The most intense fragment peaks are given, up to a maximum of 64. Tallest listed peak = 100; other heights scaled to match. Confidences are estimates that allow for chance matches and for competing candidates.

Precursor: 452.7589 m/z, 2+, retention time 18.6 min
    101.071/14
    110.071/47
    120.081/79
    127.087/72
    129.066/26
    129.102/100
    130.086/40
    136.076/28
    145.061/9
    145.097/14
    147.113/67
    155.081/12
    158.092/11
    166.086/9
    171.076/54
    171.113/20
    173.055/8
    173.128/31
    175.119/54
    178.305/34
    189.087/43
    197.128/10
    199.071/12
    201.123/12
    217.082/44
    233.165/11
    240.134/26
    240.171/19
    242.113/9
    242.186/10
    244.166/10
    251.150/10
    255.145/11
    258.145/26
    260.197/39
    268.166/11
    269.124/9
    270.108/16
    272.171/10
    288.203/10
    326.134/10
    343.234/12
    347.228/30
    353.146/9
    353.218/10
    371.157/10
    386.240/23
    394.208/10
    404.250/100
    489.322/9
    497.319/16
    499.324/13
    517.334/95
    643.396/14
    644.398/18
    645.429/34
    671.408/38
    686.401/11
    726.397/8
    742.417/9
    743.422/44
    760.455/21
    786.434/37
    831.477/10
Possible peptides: {"[Carbamyl]-TDKLGSLK": "leaning", "TDK[Carbamyl]LGSLK": "doubtful"}
The peaks do not settle the modification site.
Organism: Scylla paramamosain
Peaks accounted for, assuming the first: 129.102 [y1-H2O], 130.086 [y1-NH3], 145.061 [b1], 147.113 [y1], 240.134 [internal-LGS-H2O], 242.186 [y2-H2O], 258.145 [internal-LGS], 260.197 [y2], 347.228 [y3], 371.157 [b3-NH3], 386.240 [y4-H2O], 404.250 [y4], 499.324 [y5-H2O], 517.334 [y5], 645.429 [y6], 743.422 [y7-NH3], 760.455 [y7]

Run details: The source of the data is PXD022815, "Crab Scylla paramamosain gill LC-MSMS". Source species: Scylla paramamosain. Cleavage enzyme: trypsin. Instrument: Orbitrap Fusion Lumos (fragmentation by HCD).